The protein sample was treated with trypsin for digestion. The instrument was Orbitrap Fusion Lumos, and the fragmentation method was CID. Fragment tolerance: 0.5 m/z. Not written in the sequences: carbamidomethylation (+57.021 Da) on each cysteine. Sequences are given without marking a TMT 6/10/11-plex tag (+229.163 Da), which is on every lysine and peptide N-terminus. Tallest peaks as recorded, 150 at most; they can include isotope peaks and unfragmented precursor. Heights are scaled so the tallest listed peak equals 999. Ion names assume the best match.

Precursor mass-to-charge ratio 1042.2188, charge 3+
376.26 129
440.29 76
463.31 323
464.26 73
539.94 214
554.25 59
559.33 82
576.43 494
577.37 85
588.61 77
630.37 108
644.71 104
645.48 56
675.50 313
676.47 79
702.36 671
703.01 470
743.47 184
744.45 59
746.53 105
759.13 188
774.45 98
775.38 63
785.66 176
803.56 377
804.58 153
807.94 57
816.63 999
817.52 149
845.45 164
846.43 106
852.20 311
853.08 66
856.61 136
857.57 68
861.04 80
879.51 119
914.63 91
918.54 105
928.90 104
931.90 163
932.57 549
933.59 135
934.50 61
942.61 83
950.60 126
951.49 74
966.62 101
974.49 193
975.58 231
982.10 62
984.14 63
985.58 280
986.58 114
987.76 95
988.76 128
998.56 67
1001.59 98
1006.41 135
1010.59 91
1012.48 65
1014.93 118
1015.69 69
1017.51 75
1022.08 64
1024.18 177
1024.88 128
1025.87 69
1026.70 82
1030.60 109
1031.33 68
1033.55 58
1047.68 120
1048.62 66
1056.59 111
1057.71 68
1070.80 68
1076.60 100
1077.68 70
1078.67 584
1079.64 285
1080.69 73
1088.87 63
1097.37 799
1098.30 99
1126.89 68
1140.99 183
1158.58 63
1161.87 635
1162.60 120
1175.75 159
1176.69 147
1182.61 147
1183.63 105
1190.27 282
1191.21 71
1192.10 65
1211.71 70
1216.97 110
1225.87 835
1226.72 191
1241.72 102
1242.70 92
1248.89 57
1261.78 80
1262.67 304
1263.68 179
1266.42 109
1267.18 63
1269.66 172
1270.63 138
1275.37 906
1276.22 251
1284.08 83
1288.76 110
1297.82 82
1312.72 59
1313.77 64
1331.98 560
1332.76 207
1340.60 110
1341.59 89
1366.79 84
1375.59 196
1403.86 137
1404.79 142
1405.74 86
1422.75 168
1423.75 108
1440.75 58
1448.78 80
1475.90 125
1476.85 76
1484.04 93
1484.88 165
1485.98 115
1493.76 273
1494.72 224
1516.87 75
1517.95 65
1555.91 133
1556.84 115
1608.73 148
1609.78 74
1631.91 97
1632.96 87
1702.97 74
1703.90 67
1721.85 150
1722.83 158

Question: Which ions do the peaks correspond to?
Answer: 376.26 y1 +K, 463.31 y2 +S, 576.43 y3 +I, 675.50 y4 +V, 746.53 y5 +A, 803.56 y6 +G, 932.57 y7 +E, 1047.68 y8 +D, 1262.67 y10 +SQ, 1422.75 y11 +C, 1493.76 y12 +A, 1608.73 y13 +D, 1721.85 y14 +L, 1024.18 y17^2 +PLD, 1269.66 y21^2, 879.51 b3 +KYE, 440.29 b3^2, 950.60 b4 +A, 1078.67 b5 +Q, 539.94 b5^2, 1288.76 b7 +PL, 1403.86 b8 +D, 702.36 b8^2, 1516.87 b9 +L, 759.13 b9^2, 1631.91 b10 +D, 816.63 b10^2, 1702.97 b11 +A, 852.20 b11^2, 1097.37 b15^2, 1161.87 b16^2 +E, 1190.27 b17^2 +G, 1225.87 b18^2 +A, 1275.37 b19^2 +V, 1331.98 b20^2 +I, 966.62 b13-H2O^2 or y16-H2O^2, 975.58 y16^2 or b13^2, 1030.60 y8-NH3 or b14-H2O^2, 1175.75 b6 or y9, 464.26 y2 13C, 577.37 y3 13C, 676.47 y4 13C, 804.58 y6 13C, 951.49 b4 13C, 1048.62 y8 13C, 1079.64 b5 13C, 1263.68 y10 13C, 1423.75 y11 13C, 1494.72 y12 13C, 1517.95 b9 13C, 1609.78 y13 13C, 1632.96 b10 13C, 1722.83 y14 13C

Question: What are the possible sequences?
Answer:
1. KYEAQPLDLDACSQDEGAVISK (0.99)